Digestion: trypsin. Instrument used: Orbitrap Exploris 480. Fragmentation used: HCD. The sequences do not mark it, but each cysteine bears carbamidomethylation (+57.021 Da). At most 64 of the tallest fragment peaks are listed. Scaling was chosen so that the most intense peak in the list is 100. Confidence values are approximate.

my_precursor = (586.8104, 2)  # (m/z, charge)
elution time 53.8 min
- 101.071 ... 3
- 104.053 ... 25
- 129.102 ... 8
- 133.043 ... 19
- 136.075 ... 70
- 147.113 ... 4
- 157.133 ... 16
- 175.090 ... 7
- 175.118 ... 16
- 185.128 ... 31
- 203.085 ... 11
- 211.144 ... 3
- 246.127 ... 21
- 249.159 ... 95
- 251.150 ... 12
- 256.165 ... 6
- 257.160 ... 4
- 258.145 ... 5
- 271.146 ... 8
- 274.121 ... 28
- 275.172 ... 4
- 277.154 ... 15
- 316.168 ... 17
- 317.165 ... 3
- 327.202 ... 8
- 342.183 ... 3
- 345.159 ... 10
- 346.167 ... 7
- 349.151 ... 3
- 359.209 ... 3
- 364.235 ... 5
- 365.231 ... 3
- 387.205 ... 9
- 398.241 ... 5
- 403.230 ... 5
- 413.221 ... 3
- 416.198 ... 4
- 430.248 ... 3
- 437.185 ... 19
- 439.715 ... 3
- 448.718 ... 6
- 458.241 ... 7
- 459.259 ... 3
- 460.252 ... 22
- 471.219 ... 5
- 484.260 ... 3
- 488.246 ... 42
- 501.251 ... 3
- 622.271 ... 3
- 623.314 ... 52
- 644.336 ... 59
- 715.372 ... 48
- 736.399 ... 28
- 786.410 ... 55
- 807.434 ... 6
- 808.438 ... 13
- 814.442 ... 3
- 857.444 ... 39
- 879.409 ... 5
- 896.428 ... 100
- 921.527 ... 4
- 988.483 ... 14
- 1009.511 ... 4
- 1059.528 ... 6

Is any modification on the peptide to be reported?
No, nothing to report.

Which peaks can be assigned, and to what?
175.118 y_1 +R
488.246 y_4 +PTD
644.336 y_6 +GV
715.372 y_7 +A
786.410 y_8 +A
857.444 y_9 +A
988.483 y_10 +M
1059.528 y_11 +A
185.128 b_2 +LA
316.168 b_3 +M
387.205 b_4 +A
458.241 b_5 +A
471.219 y_4-NH3
157.133 a_2
359.209 a_4
430.248 a_5
274.121 internal-AMA
345.159 internal-AMAA
104.053 imm(M)

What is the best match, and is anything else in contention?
{"LAMAAAGVPTDR": "99%"}
Probable second peptide in the scan: YICIYGGAQK (2+, m/z 586.79): y_1 147.113, y_2 275.172, b_2 277.154, y_4 403.230, b_3 437.185, y_5 460.252, y_6 623.314, y_7 736.399, y_8 896.428, y_9 1009.511